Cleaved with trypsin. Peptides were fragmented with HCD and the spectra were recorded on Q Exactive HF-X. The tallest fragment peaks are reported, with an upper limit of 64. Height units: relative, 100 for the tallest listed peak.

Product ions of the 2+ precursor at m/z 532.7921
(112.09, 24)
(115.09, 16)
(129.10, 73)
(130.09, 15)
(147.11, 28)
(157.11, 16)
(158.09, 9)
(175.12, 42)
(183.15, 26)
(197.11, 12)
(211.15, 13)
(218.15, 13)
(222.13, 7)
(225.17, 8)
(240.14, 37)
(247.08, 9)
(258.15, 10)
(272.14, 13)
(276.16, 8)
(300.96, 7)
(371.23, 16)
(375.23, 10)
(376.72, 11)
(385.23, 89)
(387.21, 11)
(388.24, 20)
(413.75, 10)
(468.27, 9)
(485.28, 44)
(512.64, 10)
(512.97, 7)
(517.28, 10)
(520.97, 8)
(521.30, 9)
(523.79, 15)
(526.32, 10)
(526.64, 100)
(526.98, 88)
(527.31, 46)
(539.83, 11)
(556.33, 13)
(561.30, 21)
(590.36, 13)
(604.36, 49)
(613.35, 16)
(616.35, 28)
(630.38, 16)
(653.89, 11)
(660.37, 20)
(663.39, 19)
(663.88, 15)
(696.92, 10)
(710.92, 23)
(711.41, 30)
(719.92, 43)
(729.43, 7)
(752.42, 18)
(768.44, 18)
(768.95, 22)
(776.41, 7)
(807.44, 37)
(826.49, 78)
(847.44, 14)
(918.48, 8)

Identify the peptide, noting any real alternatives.
EKFVADVEK (confidence 99%)

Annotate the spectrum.
129.10 (y1-H2O), 130.09 (y1-NH3), 147.11 (y1), 240.14 (b2-H2O), 258.15 (b2), 276.16 (y2), 375.23 (y3), 387.21 (b3-H2O), 468.27 (y8^2), 523.79 (precursor-H2O^2), 561.30 (y5), 660.37 (y6), 807.44 (y7)
Looks chimeric with: RLASGAGRPIVEVNR (3+), giving 175.12 (y1), 388.24 (y3), 517.28 (y4), 556.33 (b6), 613.35 (b7), 616.35 (y5), 729.43 (y6), 826.49 (y7)